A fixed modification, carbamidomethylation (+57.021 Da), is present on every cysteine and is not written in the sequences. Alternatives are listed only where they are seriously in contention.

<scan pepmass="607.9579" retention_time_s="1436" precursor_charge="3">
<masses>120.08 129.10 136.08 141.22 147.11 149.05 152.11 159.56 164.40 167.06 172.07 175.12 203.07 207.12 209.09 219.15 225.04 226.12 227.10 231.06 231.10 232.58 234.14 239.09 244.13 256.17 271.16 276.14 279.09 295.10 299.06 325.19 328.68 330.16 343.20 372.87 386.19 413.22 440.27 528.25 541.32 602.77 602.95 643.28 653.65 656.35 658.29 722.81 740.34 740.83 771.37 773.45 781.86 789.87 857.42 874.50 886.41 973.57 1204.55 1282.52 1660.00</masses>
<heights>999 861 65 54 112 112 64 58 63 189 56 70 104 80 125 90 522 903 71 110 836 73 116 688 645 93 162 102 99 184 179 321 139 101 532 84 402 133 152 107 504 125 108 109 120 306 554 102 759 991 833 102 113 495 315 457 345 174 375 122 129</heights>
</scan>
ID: DKVFQGNFDN[+0.9840]DTHRK 0.99
Theoretical neutral mass: 1820.8442 Da | Precursor error: +4.2 ppm | Observed mass: 1820.852 Da | Order not fixed by the main ion series: D1-K2, F4-Q5, G6-F8
Matched peaks: 120.08 imm. F; 129.10 y1-H2O; 147.11 y1; 152.11 y2++; 172.07 int GN; 203.07 int DN[+0.9840]-CO; 226.12 b2-H2O; 227.10 b2-NH3; 231.06 int DN[+0.9840]; 244.13 b2; 271.16 y4++; 276.14 int FQ; 325.19 b3-H2O; 328.68 y5++; 343.20 b3; 386.19 y6++; 440.27 y3; 541.32 y4; 602.77 y10++; 656.35 y5; 658.29 y11-NH3++; 740.34 y12++; 740.83 y12++ 13C; 771.37 y6; 789.87 y13++; 886.41 y7; 1204.55 y10

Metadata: The sample under study is from Homo sapiens. Proteins were subjected to digestion with trypsin. Fragmentation used: HCD.